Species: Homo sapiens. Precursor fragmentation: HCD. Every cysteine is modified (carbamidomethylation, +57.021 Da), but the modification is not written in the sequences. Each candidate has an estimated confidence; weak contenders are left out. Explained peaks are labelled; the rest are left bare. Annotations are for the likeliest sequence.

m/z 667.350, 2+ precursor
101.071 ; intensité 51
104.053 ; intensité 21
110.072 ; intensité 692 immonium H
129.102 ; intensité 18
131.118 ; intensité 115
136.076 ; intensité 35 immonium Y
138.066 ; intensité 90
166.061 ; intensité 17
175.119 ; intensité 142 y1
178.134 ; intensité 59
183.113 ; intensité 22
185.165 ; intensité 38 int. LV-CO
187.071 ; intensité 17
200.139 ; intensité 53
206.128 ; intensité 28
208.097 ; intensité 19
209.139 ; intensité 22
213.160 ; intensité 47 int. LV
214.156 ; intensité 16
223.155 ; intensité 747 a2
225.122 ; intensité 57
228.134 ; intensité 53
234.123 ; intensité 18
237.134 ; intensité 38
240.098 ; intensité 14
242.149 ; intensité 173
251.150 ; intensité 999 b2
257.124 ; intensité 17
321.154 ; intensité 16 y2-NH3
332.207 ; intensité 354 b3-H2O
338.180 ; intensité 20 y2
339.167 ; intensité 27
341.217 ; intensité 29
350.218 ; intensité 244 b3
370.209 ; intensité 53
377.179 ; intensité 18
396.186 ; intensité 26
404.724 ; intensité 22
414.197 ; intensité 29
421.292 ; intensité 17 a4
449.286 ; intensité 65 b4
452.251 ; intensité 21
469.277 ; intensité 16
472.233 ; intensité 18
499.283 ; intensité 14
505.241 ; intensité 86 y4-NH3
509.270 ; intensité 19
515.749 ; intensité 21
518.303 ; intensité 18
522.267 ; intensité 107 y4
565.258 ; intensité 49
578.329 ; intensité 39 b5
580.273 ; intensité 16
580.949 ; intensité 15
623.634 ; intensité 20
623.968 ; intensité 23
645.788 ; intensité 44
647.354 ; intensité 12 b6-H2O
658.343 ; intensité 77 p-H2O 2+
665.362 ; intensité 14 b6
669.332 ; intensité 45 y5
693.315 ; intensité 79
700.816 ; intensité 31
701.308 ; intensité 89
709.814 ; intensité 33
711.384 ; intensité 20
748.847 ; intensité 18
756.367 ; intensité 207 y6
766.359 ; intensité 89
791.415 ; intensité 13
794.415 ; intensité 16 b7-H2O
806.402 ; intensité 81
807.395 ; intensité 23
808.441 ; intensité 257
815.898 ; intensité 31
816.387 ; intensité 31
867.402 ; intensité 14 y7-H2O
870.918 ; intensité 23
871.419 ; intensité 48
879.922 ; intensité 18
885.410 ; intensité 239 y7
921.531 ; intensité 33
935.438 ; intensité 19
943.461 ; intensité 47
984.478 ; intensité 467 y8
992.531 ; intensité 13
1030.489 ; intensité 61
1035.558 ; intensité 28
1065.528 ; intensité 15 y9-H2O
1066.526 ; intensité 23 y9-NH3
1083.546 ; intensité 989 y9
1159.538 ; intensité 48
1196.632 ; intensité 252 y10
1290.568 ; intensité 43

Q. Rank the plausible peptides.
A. HLVVESFPSYR - 99%
Likely co-fragmented peptide: LQQVLQMESHIQSTSDR/3 at m/z 667.33, with b2 242.149, b3 370.209, y3 377.179, b4 469.277, y5 565.258, y6 693.315, y7 806.402, y8 943.461, y9 1030.489, y10 1159.538, y11 1290.568